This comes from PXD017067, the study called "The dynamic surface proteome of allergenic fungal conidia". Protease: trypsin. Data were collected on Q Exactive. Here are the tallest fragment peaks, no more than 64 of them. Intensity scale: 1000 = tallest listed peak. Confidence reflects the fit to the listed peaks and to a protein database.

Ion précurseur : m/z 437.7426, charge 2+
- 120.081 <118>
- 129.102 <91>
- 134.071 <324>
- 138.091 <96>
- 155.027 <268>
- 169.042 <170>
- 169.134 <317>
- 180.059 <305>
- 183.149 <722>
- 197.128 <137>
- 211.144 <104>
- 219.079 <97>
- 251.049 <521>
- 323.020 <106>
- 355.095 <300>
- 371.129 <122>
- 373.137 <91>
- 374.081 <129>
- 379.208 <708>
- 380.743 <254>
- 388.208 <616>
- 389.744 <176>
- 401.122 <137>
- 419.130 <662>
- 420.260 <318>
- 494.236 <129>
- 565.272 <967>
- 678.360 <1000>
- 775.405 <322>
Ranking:
1. VPLADFGR (prob. 99%)
Theoretical neutral mass: 873.4709 Da | Error: -0.2 ppm | Backbone bonds with an ion: 5 of 7 | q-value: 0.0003 | Source protein: Aspergillopepsin, putaitve (AFUA_7G01200, Q4WAG2) | Protein positions: 221-228 | Observed mass: 873.471 Da | Order taken from the database: F6-R8
Ion assignments:
m/z 379.208: y3
m/z 494.236: y4
m/z 565.272: y5
m/z 678.360: y6
m/z 775.405: y7
m/z 388.208: y7(2+)
m/z 197.128: b2
m/z 169.134: a2
m/z 183.149: internal PL-CO
m/z 211.144: internal PL
m/z 120.081: imm F